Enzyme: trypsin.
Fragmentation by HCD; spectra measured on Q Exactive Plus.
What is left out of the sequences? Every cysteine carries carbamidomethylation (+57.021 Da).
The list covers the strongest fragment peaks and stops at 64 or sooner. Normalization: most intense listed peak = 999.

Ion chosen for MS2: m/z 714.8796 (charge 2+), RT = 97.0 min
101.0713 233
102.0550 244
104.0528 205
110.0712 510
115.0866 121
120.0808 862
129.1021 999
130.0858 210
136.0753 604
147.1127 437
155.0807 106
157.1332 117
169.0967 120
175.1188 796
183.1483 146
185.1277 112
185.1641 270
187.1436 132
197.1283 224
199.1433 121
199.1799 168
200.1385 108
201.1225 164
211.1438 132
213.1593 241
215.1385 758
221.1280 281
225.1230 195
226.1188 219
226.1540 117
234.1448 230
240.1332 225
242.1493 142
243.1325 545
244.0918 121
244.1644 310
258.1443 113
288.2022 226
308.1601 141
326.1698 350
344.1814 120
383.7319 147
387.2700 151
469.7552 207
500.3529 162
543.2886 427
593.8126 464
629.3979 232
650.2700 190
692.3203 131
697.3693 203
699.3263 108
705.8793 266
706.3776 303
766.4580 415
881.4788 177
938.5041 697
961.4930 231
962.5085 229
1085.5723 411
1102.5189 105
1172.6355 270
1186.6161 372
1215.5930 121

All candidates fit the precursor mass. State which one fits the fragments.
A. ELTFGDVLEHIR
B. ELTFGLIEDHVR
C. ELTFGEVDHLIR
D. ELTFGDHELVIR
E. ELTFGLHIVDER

D = ELTFGDHELVIR. Number of matched b and y ions: 13 for A, 10 for B, 11 for C, 16 for D and 10 for E.

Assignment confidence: near certain
Peak labels: {"a1": 102.0550, "H immonium": 110.0712, "F immonium": 120.0808, "y1": 175.1188, "internal LV-CO": 185.1641, "internal LV": 213.1593, "a2": 215.1385, "b2-H2O": 225.1230, "b2": 243.1325, "y2": 288.2022, "b3-H2O": 326.1698, "b3": 344.1814, "y6^2": 383.7319, "y3": 387.2700, "y8^2": 469.7552, "y4": 500.3529, "y9^2": 543.2886, "y10^2": 593.8126, "y5": 629.3979, "precursor-H2O^2": 705.8793, "precursor-H2O^2 iso1": 706.3776, "y6": 766.4580, "y7": 881.4788, "y8": 938.5041, "y9": 1085.5723, "y10": 1186.6161}